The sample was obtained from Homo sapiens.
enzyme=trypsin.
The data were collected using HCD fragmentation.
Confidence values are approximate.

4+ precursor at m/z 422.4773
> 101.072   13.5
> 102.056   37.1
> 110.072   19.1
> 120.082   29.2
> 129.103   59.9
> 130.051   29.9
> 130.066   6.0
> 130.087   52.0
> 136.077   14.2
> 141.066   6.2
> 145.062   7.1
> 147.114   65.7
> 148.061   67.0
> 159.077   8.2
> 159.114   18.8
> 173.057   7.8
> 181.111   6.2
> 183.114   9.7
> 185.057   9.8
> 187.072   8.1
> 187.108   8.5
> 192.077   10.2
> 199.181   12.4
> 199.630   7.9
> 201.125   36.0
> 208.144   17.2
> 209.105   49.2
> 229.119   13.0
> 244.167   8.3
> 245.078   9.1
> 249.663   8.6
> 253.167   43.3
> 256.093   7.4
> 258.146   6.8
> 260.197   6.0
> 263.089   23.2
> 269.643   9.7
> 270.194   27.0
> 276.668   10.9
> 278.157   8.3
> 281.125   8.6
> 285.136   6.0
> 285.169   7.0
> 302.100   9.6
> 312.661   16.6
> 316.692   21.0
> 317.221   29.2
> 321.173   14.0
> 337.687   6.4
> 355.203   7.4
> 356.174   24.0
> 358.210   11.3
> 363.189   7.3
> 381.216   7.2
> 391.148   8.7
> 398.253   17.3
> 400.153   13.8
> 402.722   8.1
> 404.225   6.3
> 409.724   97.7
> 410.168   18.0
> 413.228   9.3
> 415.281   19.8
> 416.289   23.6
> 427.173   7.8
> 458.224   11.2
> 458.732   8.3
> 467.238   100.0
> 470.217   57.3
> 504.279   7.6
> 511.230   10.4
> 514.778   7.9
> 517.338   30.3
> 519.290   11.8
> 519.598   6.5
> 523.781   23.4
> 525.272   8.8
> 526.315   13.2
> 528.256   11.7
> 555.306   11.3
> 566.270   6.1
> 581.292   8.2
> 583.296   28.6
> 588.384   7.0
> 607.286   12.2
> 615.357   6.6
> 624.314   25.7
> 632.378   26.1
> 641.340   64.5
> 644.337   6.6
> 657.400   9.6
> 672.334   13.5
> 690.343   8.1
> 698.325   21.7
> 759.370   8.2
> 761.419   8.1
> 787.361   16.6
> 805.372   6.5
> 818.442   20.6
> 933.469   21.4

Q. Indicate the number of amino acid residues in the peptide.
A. Residues: 14.

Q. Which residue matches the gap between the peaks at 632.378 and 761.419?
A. The separation is 129.041, consistent with glutamate (E) at residue mass 129.043.

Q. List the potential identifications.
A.
* LRQQDLDGELRSEK: 0.99

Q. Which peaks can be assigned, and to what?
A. Imm-Q = 101.072; Imm-E = 102.056; y1-H2O+ = 129.103; y1-NH3+ = 130.087; DG-CO internal = 145.062; y1+ = 147.114; GE-CO internal = 159.077; DG internal = 173.057; GE internal = 187.072; b3++ = 199.630; DL-CO internal = 201.125; DL internal = 229.119; b2-NH3+ = 253.167; y2-H2O+ = 258.146; b2+ = 270.194; RQ internal = 285.169; DGE internal = 302.100; b5-NH3++ = 312.661; y5++ = 316.692; b5++ = 321.173; y3+ = 363.189; y6++ = 381.216; b3+ = 398.253; y7++ = 409.724; RQQ internal = 413.228; y8++ = 467.238; y9-H2O++ = 514.778; y4+ = 519.290; y9++ = 523.781; y13+++ = 525.272; b4+ = 526.315; RQQD internal = 528.256; y10++ = 581.292; b5-NH3+ = 624.314; y5+ = 632.378; b5+ = 641.340; y6+ = 761.419; y7+ = 818.442; y8+ = 933.469

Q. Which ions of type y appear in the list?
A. y1, y3, y4, y5, y6, y7, y8, y9, y10 and y13.

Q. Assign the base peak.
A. m/z 467.238 is identified as y8++, representing the last 8 residues (DGELRSEK), charge 2+.

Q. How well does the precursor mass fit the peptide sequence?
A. Calculated m/z 422.4747 implies an error of +6.2 ppm.

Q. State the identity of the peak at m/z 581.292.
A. m/z 581.292 = y10++; the last 10 residues (DLDGELRSEK), charge 2+.